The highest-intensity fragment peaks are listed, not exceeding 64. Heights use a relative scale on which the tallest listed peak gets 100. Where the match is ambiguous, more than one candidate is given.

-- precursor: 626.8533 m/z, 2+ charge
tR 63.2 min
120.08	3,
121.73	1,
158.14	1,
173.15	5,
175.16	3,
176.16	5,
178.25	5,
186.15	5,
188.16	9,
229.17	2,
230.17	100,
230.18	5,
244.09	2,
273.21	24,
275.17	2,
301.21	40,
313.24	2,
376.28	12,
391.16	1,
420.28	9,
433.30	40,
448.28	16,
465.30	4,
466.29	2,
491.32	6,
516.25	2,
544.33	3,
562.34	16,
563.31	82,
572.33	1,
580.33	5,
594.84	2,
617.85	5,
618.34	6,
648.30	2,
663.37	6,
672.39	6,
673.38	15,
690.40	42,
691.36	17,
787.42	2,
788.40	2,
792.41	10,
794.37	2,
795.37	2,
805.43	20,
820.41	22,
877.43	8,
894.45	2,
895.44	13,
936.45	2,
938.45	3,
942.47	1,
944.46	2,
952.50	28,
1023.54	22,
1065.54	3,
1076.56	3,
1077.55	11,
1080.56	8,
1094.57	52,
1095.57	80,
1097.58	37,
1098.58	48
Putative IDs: {"[+229.1629]-AFDQEGK[+229.1629]": "99%"}
Elemental formula: C50[13C]8H91N11[15N]2O17
Mass error: +4.4 ppm
Bond coverage: 6 of 6
From protein: 4-diphosphocytidyl-2-C-methyl-D-erythritol kinase (ispE, B8FY51)
Precursor neutral mass: 1251.692 Da
Ion assignments: 120.08 is immonium F; 230.17 is intact tag; 244.09 is int. DQ; 273.21 is a1; 301.21 is b1; 376.28 is y1; 391.16 is int. FDQ; 420.28 is a2; 433.30 is y2; 448.28 is b2; 544.33 is y3-H2O; 562.34 is y3; 563.31 is b3; 617.85 is parent-H2O^2; 618.34 is parent-NH3^2; 663.37 is a4; 672.39 is y4-H2O; 673.38 is y4-NH3; 690.40 is y4; 691.36 is b4; 787.42 is y5-H2O; 788.40 is y5-NH3; 792.41 is a5; 805.43 is y5; 820.41 is b5; 877.43 is b6; 952.50 is y6

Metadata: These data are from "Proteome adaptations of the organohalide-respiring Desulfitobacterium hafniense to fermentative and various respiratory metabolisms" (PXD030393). Sample: Desulfitobacterium hafniense DCB-2. The sample: strain: DCB-2; material: cells; extract: OFF-Gel peptide fraction; fraction: 02. The digestion used trypsin. Which instrument and fragmentation? Orbitrap Fusion Lumos and HCD.